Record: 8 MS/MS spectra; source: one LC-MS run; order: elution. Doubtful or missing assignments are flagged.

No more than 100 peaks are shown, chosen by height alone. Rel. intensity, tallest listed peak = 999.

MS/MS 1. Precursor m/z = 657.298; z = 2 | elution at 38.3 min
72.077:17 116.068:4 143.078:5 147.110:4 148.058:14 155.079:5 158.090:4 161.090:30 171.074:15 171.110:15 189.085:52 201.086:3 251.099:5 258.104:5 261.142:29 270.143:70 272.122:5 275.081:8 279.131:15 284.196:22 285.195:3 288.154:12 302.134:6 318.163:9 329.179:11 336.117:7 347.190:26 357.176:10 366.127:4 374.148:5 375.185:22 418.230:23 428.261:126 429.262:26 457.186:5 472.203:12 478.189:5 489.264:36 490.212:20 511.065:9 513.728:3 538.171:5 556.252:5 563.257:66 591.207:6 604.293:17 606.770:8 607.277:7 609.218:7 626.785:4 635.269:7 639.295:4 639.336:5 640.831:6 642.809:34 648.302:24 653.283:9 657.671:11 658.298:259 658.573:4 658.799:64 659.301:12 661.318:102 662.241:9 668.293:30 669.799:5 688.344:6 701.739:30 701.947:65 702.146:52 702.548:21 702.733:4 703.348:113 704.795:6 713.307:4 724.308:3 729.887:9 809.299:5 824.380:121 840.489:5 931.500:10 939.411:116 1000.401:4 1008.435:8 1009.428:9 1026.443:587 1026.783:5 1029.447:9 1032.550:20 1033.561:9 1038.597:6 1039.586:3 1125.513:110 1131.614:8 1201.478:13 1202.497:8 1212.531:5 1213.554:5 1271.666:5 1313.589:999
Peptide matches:
  TSVSDYGDAAEAK (confident)
Protein match: Inorganic pyrophosphatase (ppa, A0A1N5T5Z9)
Precursor neutral mass: 1312.581 Da
Annotated peaks: 347.19 [y_3], 418.23 [y_4], 489.26 [y_5], 604.29 [y_6], 661.32 [y_7], 824.38 [y_8], 939.41 [y_9], 1026.44 [y_10], 513.73 [y_10^2+], 1125.51 [y_11], 563.26 [y_11^2+], 1212.53 [y_12], 606.77 [y_12^2+], 189.09 [b_2], 288.15 [b_3], 375.19 [b_4], 490.21 [b_5], 653.28 [b_6], 329.18 [y_3-H2O], 1008.44 [y_10-H2O], 1009.43 [y_10-NH3], 171.07 [b_2-H2O], 270.14 [b_3-H2O], 357.18 [b_4-H2O], 472.20 [b_5-H2O], 635.27 [b_6-H2O], 161.09 [a_2], 648.30 [precursor-H2O^2+], 1313.59 [precursor], 201.09 [int AE], 272.12 [int AAE], 302.13 [int VSD], 336.12 [int DYG], 366.13 [int SDY]

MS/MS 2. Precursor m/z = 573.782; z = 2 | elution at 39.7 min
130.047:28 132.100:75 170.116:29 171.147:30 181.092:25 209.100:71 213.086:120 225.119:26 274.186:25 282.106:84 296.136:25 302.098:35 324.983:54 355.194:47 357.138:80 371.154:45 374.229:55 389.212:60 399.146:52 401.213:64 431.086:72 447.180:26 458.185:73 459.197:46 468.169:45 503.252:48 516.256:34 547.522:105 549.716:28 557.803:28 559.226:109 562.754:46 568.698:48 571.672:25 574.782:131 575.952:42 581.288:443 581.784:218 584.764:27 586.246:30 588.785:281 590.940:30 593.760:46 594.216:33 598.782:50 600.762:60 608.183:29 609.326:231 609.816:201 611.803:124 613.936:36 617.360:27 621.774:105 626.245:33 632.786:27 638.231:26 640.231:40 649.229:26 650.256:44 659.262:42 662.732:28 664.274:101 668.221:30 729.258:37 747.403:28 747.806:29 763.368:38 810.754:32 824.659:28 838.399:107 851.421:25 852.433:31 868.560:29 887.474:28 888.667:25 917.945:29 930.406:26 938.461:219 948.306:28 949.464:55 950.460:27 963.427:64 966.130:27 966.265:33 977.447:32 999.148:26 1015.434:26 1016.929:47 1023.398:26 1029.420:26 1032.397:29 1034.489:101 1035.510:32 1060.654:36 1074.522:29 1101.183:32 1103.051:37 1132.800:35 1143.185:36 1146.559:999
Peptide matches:
  AHSEIEFSAR (tentative)
Precursor neutral mass: 1145.549 Da
Annotated peaks: 851.42 [y_7], 938.46 [y_8], 209.10 [b_2], 296.14 [b_3], 1146.56 [precursor]

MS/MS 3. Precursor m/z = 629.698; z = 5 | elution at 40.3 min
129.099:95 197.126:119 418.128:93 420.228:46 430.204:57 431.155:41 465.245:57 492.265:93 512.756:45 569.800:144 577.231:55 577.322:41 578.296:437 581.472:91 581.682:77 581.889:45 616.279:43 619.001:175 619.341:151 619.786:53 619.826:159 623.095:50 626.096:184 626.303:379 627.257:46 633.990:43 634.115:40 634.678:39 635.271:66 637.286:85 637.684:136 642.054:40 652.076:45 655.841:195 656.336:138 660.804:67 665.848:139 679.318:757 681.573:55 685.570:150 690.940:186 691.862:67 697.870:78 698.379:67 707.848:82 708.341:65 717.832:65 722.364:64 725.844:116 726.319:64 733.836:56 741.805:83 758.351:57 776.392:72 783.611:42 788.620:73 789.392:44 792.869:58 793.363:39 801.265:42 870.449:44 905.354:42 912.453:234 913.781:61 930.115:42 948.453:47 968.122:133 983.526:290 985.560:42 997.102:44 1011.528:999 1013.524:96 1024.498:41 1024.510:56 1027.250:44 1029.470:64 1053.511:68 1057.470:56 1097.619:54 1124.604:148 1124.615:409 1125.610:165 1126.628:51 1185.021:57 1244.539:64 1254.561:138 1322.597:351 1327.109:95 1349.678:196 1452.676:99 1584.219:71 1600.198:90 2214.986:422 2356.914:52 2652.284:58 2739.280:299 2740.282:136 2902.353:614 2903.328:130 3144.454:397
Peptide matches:
  ELYSSSEDHKENQSQQVQNHQLYQKP (tentative)
Precursor neutral mass: 3143.454 Da
Annotated peaks: 578.30 [y_9^2+], 691.86 [y_11^2+], 2652.28 [y_22], 2739.28 [y_23], 913.78 [y_23^3+], 2902.35 [y_24], 968.12 [y_24^3+], 1185.02 [b_20^2+], 2214.99 [b_19-NH3], 626.10 [precursor-H2O^5+], 626.30 [precursor-NH3^5+], 3144.45 [precursor], 420.23 [int YQK], 2740.28 [y_23 isotope]

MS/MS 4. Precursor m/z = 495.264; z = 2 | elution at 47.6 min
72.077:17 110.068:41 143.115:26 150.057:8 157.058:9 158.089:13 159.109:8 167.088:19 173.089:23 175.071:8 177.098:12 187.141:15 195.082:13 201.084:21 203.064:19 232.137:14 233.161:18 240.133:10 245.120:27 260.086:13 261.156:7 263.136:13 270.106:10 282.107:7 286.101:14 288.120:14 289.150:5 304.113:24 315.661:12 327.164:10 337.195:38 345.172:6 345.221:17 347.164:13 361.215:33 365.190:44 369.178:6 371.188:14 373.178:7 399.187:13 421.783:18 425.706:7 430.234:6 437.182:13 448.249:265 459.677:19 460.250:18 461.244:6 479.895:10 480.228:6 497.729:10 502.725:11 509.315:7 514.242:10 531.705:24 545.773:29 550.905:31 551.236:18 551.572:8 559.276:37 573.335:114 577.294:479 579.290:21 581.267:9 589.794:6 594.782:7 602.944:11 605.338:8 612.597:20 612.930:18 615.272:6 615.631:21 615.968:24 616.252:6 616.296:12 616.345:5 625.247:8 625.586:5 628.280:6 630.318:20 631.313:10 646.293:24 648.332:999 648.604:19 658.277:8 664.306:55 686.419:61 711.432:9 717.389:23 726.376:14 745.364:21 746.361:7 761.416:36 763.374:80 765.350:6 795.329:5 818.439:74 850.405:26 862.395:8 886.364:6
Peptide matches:
  SDTLVELGR (fairly confident)
Protein match: TPR repeats containing protein (CPM_0283, A0A1N5SQM0)
Precursor neutral mass: 988.513 Da
Annotated peaks: 232.14 [y_2], 345.22 [y_3], 573.34 [y_5], 686.42 [y_6], 203.06 [b_2], 304.11 [b_3], 158.09 [y_1-NH3], 286.10 [b_3-H2O], 399.19 [b_4-H2O], 175.07 [a_2]

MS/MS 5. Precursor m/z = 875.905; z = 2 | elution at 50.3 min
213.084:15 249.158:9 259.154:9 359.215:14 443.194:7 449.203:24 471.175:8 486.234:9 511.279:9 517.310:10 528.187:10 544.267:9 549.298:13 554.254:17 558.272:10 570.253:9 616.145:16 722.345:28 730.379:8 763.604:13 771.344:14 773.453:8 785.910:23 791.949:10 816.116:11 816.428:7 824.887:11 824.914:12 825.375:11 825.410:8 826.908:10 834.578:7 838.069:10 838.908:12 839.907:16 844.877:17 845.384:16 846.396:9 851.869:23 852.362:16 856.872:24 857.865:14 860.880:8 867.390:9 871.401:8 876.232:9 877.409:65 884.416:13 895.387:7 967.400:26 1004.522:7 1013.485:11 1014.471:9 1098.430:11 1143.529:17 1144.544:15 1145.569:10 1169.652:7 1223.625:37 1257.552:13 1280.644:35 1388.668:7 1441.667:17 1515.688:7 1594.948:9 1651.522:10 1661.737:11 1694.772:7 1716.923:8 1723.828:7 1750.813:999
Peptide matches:
  EDPEGPIEIEGSTYSK (fairly confident)
Protein match: Alanine--tRNA ligase (alaS, A0A1N5SZ57)
Precursor neutral mass: 1749.795 Da
Annotated peaks: 771.34 [y_7], 1013.49 [y_9], 1223.63 [y_11], 1280.64 [y_12], 471.18 [b_4], 528.19 [b_5], 867.39 [b_8], 1750.81 [precursor]

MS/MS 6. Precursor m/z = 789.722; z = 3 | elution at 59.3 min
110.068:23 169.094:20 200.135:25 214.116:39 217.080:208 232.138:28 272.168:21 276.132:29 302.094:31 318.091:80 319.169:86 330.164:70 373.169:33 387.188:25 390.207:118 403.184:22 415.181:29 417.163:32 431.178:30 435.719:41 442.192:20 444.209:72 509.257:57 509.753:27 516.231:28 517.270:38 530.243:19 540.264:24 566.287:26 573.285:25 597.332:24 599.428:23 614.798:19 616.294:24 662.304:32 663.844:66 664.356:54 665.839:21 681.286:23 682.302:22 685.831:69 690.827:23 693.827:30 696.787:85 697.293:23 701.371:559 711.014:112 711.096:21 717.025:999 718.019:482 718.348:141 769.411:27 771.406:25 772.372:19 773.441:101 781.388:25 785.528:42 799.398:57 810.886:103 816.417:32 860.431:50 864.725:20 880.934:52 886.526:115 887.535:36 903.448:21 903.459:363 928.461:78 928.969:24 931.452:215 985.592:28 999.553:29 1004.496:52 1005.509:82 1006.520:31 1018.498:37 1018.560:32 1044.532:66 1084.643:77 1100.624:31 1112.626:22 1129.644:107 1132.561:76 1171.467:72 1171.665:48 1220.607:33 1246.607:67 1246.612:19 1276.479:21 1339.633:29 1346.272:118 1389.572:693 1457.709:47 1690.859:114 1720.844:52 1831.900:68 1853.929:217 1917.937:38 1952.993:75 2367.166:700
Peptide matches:
  EGDLVYSLQSSGIHSNGFTTVR (tentative)
Precursor neutral mass: 2366.144 Da
Annotated peaks: 1018.50 [y_9], 566.29 [y_10^2+], 1690.86 [y_16], 1853.93 [y_17], 1952.99 [y_18], 302.09 [b_3], 415.18 [b_4], 387.19 [a_4], 2367.17 [precursor], 110.07 [Imm-H]

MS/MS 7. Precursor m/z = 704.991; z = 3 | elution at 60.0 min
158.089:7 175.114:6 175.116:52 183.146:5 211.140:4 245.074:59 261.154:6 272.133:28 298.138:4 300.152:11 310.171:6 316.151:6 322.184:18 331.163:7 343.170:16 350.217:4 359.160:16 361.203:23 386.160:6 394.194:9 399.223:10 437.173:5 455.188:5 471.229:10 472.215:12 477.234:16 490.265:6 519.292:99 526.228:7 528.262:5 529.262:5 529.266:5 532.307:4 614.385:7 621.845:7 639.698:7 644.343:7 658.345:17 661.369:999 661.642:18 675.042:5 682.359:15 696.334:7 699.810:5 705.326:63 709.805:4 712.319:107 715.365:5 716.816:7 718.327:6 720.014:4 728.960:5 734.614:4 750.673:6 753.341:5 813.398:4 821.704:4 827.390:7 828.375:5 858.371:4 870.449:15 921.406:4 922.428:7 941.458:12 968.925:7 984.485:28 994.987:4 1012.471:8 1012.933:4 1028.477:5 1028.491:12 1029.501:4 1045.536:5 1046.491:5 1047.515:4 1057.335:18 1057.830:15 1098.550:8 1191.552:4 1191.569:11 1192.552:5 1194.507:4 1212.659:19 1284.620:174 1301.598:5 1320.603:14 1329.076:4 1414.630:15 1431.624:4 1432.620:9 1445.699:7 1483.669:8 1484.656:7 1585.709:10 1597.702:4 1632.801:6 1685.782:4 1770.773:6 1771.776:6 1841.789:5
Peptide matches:
  SAIAGETYEYSQMYPGFAK (fairly confident)
Protein match: Rubrerythrin (CPM_0888, A0A1N5UCG9)
Precursor neutral mass: 2111.951 Da
Annotated peaks: 519.29 [y_5], 682.36 [y_6], 813.40 [y_7], 941.46 [y_8], 471.23 [y_8^2+], 1028.49 [y_9], 1191.57 [y_10], 1320.60 [y_11], 1483.67 [y_12], 1770.77 [y_15], 921.41 [y_16^2+], 529.26 [b_6], 922.43 [b_9], 1431.62 [b_13], 1029.50 [y_9 isotope], 1771.78 [y_15 isotope]

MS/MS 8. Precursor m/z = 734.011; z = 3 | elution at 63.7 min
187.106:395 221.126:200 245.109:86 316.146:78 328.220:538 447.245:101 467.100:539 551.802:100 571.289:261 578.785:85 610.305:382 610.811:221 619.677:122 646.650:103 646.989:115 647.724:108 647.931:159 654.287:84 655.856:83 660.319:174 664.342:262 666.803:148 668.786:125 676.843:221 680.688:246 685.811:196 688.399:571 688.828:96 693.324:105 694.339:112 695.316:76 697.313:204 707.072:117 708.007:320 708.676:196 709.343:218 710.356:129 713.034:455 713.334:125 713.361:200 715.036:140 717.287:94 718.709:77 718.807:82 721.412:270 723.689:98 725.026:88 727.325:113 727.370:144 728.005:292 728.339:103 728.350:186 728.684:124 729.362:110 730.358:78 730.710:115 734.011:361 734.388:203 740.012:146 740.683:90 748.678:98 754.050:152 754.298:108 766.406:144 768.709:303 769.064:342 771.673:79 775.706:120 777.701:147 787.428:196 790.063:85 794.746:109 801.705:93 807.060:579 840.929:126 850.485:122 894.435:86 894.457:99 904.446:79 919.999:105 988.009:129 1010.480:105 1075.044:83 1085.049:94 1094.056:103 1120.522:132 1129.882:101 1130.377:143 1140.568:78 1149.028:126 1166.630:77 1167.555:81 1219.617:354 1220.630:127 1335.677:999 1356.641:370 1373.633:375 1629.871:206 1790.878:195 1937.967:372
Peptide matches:
  ESAGSFSDSLPIDSGNFNSLR (tentative)
Precursor neutral mass: 2199.011 Da
Annotated peaks: 894.44 [y_8], 1219.62 [y_11], 610.31 [y_11^2+], 710.36 [y_13^2+], 728.01 [precursor-H2O^3+], 734.01 [precursor^3+], 610.81 [y_11^2+ isotope], 728.34 [precursor-H2O^3+ isotope], 1220.63 [y_11 isotope]

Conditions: Taxonomy: Cuniculiplasma divulgatum. Sample details: strain: S5 (JCM 30642T); material: cells; medium: modified DSMZ medium 88. Digestion of the proteins employed trypsin.